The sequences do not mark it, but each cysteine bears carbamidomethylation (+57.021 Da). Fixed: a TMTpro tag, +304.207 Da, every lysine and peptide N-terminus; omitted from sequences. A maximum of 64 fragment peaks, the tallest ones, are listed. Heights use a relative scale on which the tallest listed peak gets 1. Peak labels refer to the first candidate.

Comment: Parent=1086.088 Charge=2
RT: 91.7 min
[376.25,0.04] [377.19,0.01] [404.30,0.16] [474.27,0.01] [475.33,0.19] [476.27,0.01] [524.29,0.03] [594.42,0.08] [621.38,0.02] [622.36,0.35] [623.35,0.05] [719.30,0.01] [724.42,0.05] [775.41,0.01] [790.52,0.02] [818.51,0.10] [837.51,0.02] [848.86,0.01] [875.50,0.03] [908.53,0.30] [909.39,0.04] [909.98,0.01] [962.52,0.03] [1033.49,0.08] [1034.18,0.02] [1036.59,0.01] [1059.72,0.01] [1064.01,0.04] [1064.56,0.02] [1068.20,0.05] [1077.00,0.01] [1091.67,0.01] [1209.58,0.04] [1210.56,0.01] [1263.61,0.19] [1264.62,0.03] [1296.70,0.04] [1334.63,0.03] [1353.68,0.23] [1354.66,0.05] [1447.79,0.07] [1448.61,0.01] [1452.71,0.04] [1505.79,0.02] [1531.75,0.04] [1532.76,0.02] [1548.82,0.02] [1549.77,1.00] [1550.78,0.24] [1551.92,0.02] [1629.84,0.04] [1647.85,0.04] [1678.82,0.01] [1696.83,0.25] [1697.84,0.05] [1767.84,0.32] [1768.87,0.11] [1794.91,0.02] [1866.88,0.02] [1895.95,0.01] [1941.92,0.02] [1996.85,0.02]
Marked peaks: 524.29 [y4]; 623.35 [y5 +V]; 724.42 [y6 +T]; 837.51 [y7 +I]; 908.53 [y8 +A]; 1209.58 [y11 +EGD]; 1296.70 [y12 +S]; 1353.68 [y13 +G]; 1452.71 [y14 +V]; 1549.77 [y15 +P]; 1696.83 [y16 +F]; 1767.84 [y17 +A]; 404.30 [b1 +V]; 475.33 [b2 +A]; 622.36 [b3 +F]; 818.51 [b5 +PV]; 875.50 [b6 +G]; 962.52 [b7 +S]; 1263.61 [b10 +EGD]; 1334.63 [b11 +A]; 1447.79 [b12 +I]; 1548.82 [b13 +T]; 1647.85 [b14 +V]; 1794.91 [b15 +F]; 1531.75 [y15-H2O]; 1678.82 [y16-H2O]; 1629.84 [b14-H2O]; 376.25 [a1]; 594.42 [a3]; 790.52 [a5]; 476.27 [b2 isotope]; 909.39 [y8 isotope]; 1210.56 [y11 isotope]; 1264.62 [b10 isotope]; 1354.66 [y13 isotope]; 1448.61 [b12 isotope]; 1550.78 [y15 isotope]; 1697.84 [y16 isotope]; 1768.87 [y17 isotope]
Candidates, best first: {"VAFPVGSEGDAITVFTTR": "99%"}
Molecular formula: C92[13C]7H156N22[15N]2O30 | Share of listed intensity explained: 90% | Bonds covered: 13 of 17 | Source protein: Leucine--tRNA ligase (leuS, A0A291Q861) | Position in protein: 311-328 | Protein's organism: Streptomyces formicae

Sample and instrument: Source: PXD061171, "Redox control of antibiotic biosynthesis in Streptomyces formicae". The material is from Streptomyces formicae. Proteins were subjected to digestion with trypsin. Measured on Orbitrap Eclipse (CID). Fragments were measured at unit resolution, so match them within 0.5 m/z.